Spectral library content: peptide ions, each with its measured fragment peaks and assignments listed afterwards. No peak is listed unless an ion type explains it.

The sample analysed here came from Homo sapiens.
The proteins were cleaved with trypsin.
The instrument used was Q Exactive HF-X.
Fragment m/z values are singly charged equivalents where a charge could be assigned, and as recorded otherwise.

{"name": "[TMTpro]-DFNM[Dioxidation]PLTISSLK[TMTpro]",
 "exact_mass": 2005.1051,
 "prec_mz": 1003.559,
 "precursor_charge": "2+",
 "masses": [120.081, 183.149, 187.144, 211.144, 215.139, 294.182, 305.214, 312.192, 420.242, 425.151, 451.321, 539.317, 564.404, 567.311, 651.437, 653.359, 681.354, 738.469, 816.391, 844.384, 851.554, 934.589, 941.439, 942.442, 952.601, 1026.525, 1054.522, 1127.574, 1137.558, 1155.569, 1162.738, 1250.643, 1325.772, 1355.688, 1555.805, 2006.115],
 "heights": [6.97, 5.81, 2.68, 5.02, 4.35, 14.19, 45.14, 9.90, 72.13, 3.12, 100.00, 10.19, 29.84, 19.37, 32.78, 7.51, 52.15, 72.38, 20.81, 96.26, 29.54, 4.08, 4.60, 4.99, 32.85, 26.02, 48.18, 8.14, 35.43, 42.72, 33.89, 25.44, 6.68, 15.82, 6.35, 67.48],
 "label": ["immonium F", "internal PL-CO", "internal LT-CO", "internal PL", "internal LT", "internal PLT-H2O", "intact tag", "internal PLT", "b1", "internal FNM[Dioxidation]", "y1", "a2", "y2", "b2", "y3", "a3", "b3", "y4", "a4", "b4", "y5", "y6-H2O", "b5", "b5+i", "y6", "a6", "b6", "a7", "b7-H2O", "b7", "y8", "b8-H2O", "y9", "b9", "b11", "precursor"]}
Estimated confidence: 0.90

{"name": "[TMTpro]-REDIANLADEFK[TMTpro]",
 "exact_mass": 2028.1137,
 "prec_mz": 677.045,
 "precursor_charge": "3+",
 "masses": [120.081, 185.129, 186.088, 187.072, 200.140, 217.082, 228.135, 245.077, 299.172, 300.155, 305.214, 409.740, 451.321, 493.765, 598.390, 688.359, 705.386, 709.421, 727.432, 801.445, 818.471, 824.451, 842.460, 861.513, 872.479, 889.509, 913.496, 975.555, 986.524, 1003.550, 1088.641, 1116.636, 1159.678, 1187.672, 1285.674, 1302.700, 1403.747, 1431.742, 1550.817, 1578.814, 2029.118],
 "heights": [23.60, 2.78, 4.48, 4.07, 5.19, 2.88, 2.82, 5.48, 2.19, 2.49, 15.67, 3.54, 61.04, 4.48, 30.64, 13.33, 70.22, 6.77, 19.83, 6.34, 4.03, 2.46, 26.96, 6.75, 6.30, 21.28, 20.01, 16.25, 10.62, 100.00, 55.95, 29.19, 8.40, 18.49, 2.16, 75.06, 7.90, 25.41, 6.79, 6.18, 18.21],
 "label": ["immonium F", "internal IA", "internal AN", "internal AD", "internal NL-CO", "internal ED-CO", "internal NL", "internal ED", "internal IAN", "internal DIA", "intact tag", "b4^2", "y1", "b6-NH3^2", "y2", "b3-NH3", "b3", "y3-H2O", "y3", "b4-NH3", "b4", "y4-H2O", "y4", "a5", "b5-NH3", "b5", "y5", "a6", "b6-NH3", "b6", "a7", "b7", "a8", "b8", "b9-NH3", "b9", "a10", "b10", "y11-H2O", "b11", "precursor"]}
Estimated confidence: 0.99